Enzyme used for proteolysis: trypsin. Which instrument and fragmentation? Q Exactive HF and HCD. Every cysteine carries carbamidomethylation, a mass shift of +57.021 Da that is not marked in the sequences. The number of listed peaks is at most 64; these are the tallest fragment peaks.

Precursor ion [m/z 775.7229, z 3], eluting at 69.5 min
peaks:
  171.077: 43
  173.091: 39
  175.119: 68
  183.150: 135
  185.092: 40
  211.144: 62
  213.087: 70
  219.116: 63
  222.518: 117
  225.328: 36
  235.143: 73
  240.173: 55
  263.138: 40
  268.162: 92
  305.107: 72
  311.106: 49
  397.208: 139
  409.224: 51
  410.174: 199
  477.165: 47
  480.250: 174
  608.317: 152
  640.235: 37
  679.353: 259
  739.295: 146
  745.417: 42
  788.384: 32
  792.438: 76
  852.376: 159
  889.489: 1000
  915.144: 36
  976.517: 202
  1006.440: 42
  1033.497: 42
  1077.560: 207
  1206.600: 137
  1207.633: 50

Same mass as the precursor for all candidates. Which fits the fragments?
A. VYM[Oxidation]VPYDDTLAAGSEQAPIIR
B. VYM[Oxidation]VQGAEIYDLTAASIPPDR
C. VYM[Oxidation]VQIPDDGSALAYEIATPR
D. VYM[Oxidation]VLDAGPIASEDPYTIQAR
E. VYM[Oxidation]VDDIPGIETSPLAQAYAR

Candidate E: VYM[Oxidation]VDDIPGIETSPLAQAYAR. Number of matched b and y ions: 3 for A, 3 for B, 4 for C, 3 for D and 15 for E.

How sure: 99%
Ion assignments:
mz,ion
175.119,y1
183.150,internal-IP-CO
185.092,internal-SP
211.144,internal-IP
235.143,a2
263.138,b2
311.106,internal-YM[Oxidation]
397.208,internal-PGIE
409.224,y3
410.174,b3
477.165,internal-M[Oxidation]VDD
480.250,y4
608.317,y5
679.353,y6
739.295,b6
788.384,b7-CH4SO
792.438,y7
852.376,b7
889.489,y8
976.517,y9
1006.440,b9
1077.560,y10
1206.600,y11